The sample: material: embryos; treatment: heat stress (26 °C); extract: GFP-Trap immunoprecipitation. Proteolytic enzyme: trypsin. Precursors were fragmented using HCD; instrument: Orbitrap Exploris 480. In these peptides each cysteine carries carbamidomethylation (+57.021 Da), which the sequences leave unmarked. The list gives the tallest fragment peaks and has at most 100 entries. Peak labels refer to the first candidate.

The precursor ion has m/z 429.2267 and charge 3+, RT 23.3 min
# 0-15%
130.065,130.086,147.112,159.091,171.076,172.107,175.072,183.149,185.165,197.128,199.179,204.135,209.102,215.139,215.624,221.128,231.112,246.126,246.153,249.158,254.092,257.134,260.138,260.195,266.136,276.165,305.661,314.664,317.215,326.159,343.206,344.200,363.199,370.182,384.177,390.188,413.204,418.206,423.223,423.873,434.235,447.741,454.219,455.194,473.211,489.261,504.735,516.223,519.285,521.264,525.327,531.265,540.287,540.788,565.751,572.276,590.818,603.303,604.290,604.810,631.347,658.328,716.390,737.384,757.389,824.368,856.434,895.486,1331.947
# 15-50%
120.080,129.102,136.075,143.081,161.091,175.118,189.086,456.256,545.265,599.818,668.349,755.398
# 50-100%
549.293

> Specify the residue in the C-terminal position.
R, arginine.

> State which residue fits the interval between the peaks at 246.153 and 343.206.
Gap: 97.053 | Match: proline (P) | Residue mass: 97.053

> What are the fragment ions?
159.091 imm(W); 161.091 a2; 171.076 b2-H2O; 172.107 y3^2; 175.118 y1; 189.086 b2; 215.624 y4^2; 246.153 y2; 257.134 b4-H2O^2; 266.136 b4^2; 314.664 b5^2; 343.206 y3; 413.204 int. PIDS; 423.223 prec-H2O^3; 447.741 y8-NH3^2; 456.256 y8^2; 531.265 b4; 540.287 y9-H2O^2; 540.788 y9-H2O^2 13C; 545.265 y5; 549.293 y9^2; 590.818 y10-H2O^2; 599.818 y10^2; 737.384 y7-H2O; 755.398 y7; 856.434 b7

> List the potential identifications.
{"STWRPIDSPAR": 0.99}

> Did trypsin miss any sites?
There are none.